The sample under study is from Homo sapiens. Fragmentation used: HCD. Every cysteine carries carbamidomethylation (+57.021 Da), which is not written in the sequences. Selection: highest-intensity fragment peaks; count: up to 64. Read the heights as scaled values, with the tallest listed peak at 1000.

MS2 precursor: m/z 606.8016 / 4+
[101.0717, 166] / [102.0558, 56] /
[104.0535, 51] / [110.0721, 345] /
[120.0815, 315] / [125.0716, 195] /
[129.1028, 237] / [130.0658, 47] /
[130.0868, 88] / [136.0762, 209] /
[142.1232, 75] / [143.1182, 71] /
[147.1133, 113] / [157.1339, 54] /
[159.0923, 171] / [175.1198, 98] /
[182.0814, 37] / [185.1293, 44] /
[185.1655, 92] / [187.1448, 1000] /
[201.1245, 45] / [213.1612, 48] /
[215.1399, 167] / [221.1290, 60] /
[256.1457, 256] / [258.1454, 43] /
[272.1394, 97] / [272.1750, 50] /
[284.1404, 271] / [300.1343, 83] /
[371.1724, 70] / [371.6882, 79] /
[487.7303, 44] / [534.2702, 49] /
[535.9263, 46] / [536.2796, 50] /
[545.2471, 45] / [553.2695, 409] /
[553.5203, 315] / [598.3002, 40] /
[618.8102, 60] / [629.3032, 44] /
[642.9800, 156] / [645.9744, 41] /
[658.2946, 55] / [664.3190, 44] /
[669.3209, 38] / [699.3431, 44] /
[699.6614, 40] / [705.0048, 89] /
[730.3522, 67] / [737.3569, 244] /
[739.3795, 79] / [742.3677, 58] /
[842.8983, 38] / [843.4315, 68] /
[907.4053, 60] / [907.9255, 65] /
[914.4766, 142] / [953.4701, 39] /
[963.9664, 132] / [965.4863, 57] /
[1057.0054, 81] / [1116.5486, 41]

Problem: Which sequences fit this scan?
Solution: {"TIPWLENRVPEN(deam)TMHAMQQK": "98%"}

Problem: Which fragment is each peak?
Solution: imm Q at 101.07 | imm E at 102.06 | imm M at 104.05 | imm H at 110.07 | y1-H2O at 129.10 | y1-NH3 at 130.09 | y1 at 147.11 | imm W at 159.09 | a2 at 187.14 | b2 at 215.14 | int. PW-CO at 256.15 | y2-NH3 at 258.15 | int. PW at 284.14 | y6 2+ at 371.69 | y8 2+ at 487.73 | y4 at 534.27 | y9 2+ at 545.25 | y18 4+ at 553.27 | y18 4+ isotope at 553.52 | y16 3+ at 642.98 | y11 2+ at 658.29 | y17 3+ at 705.00 | y18 3+ at 737.36 | y6 at 742.37 | y14 2+ at 842.90 | y16 2+ at 963.97 | y17 2+ at 1057.01